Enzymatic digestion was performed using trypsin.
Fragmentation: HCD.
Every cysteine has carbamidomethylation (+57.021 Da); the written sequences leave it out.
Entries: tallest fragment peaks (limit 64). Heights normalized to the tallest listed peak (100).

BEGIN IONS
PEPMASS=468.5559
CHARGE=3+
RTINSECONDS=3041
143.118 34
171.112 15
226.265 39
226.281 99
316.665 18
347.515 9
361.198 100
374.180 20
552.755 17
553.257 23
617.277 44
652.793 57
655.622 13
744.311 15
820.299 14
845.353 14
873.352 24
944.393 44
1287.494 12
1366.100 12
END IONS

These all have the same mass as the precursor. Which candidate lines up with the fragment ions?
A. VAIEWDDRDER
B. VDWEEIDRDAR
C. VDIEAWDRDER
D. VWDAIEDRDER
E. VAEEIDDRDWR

Choose E, VAEEIDDRDWR. Per candidate, the matched b and y ions number 3 for A, 2 for B, 1 for C, 1 for D and 7 for E.

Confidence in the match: 99%
Interpreted peaks: 361.198 (y2), 652.793 (y10^2), 617.277 (y9^2), 143.118 (a2), 374.180 (y5^2), 316.665 (y4^2), 552.755 (y8^2), 171.112 (b2), 845.353 (y6-NH3)